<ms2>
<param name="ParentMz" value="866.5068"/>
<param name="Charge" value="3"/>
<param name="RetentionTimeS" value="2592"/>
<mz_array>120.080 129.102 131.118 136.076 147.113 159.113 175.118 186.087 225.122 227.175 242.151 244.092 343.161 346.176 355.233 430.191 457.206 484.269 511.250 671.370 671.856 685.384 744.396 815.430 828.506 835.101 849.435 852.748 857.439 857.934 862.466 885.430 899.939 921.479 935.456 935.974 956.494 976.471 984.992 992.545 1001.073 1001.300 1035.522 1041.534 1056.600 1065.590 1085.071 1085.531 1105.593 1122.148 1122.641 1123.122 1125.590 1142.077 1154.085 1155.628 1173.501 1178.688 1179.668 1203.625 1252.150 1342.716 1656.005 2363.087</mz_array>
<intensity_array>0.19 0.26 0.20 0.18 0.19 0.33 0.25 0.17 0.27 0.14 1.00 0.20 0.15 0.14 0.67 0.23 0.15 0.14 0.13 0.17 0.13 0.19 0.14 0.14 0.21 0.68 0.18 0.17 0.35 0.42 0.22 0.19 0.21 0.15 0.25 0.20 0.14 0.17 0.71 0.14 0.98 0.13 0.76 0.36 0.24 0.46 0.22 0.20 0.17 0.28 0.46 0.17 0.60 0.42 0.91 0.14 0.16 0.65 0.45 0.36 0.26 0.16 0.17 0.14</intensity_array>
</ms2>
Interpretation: LQLLEPFTPIKDESLMGAKLLIK
Reliability: 0.90
Calculated mass: 2596.4914 Da
Precursor mass error: +2.8 ppm
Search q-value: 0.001
From protein: Aconitate hydratase A (Celly_0466, F0R9H9)
Species: Cellulophaga lytica
Measured neutral mass: 2596.499 Da
Residues whose order the peaks leave open: L1-Q2, P6-T8, P9-A18, K19-I22
Identified fragments: 120.080 -> immonium F; 129.102 -> y1-H2O; 147.113 -> y1; 225.122 -> b2-NH3; 242.151 -> b2; 346.176 -> internal PFT; 355.233 -> b3; 828.506 -> y15²⁺; 992.545 -> b18²⁺; 1001.073 -> y18²⁺; 1056.600 -> y19-H2O²⁺; 1065.590 -> y19²⁺; 1122.148 -> y20²⁺; 1122.641 -> y20²⁺ isotope; 1178.688 -> y21²⁺; 1656.005 -> y15

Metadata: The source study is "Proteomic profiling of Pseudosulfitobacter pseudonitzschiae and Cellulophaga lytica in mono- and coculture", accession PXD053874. The study covers Cellulophaga lytica and Pseudosulfitobacter pseudonitzschiae. Conditions of this sample: material: cells from agar colonies; medium: RMAR agar (1.2% agar). The digestion used trypsin. The mass spectrometer used was Orbitrap Exploris 480, with HCD as the fragmentation method.